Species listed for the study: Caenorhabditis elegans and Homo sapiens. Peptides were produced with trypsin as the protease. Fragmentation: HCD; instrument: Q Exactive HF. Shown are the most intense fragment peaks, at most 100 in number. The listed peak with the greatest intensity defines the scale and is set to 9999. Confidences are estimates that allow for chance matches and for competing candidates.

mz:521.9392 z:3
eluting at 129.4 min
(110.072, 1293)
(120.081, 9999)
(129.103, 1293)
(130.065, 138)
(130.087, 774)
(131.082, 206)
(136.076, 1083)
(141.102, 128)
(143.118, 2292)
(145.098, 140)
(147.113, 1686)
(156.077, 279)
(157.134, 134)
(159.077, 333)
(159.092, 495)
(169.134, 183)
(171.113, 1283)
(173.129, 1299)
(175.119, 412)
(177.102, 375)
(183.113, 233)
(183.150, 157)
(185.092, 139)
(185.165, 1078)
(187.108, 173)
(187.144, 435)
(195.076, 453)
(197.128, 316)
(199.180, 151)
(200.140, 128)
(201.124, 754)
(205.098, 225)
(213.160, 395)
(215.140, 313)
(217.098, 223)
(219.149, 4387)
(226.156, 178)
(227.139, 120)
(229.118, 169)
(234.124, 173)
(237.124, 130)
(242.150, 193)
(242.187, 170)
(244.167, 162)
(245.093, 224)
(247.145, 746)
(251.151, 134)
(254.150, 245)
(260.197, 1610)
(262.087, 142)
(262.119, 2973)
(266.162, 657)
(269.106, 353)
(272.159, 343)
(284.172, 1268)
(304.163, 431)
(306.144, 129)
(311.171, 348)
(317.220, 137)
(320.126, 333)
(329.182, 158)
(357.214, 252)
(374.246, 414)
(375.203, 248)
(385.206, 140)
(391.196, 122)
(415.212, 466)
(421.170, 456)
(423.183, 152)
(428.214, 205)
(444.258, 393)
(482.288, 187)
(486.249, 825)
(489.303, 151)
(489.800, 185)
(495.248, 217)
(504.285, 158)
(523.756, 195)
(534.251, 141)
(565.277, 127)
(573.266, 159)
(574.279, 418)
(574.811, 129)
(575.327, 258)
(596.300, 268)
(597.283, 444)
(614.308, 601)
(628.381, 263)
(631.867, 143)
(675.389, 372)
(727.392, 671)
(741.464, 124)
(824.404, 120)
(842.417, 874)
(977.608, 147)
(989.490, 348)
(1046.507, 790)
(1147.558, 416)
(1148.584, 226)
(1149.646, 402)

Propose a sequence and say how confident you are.
FVGLTGFDIQAMHK
Confidence: near certain, 99%

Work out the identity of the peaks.
| m/z | ion |
|---|---|
| 147.11 | y1+ |
| 284.17 | y2+ |
| 415.21 | y3+ |
| 486.25 | y4+ |
| 614.31 | y5+ |
| 727.39 | y6+ |
| 842.42 | y7+ |
| 989.49 | y8+ |
| 495.25 | y8++ |
| 1046.51 | y9+ |
| 523.76 | y9++ |
| 1147.56 | y10+ |
| 574.28 | y10++ |
| 247.15 | b2+ |
| 304.16 | b3+ |
| 129.10 | y1-H2O+ |
| 130.09 | y1-NH3+ |
| 266.16 | y2-H2O+ |
| 597.28 | y5-NH3+ |
| 824.40 | y7-H2O+ |
| 565.28 | y10-H2O++ |
| 219.15 | a2+ |
| 131.08 | internal-TG-CO |
| 143.12 | internal-GL-CO |
| 159.08 | internal-TG |
| 171.11 | internal-GL |
| 177.10 | internal-GF-CO |
| 187.14 | internal-LT-CO |
| 197.13 | internal-LT-H2O |
| 201.12 | internal-DI-CO |
| 205.10 | internal-GF |
| 215.14 | internal-LT |
| 229.12 | internal-DI |
| 242.15 | internal-IQ |
| 254.15 | internal-GLT-H2O |
| 269.11 | internal-MH |
| 272.16 | internal-GLT |
| 306.14 | internal-TGF |
| 320.13 | internal-GFD |
| 329.18 | internal-GLTG |
| 421.17 | internal-TGFD |
| 428.21 | internal-DIQA |
| 110.07 | H immonium |
| 120.08 | F immonium |

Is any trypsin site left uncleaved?
The peptide contains none.

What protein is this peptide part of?
WSN domain-containing protein (CELE_W03F11.4, O01777, Caenorhabditis elegans), residues 718 to 731.

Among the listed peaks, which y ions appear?
y1, y2, y3, y4, y5, y6, y7, y8, y9 and y10.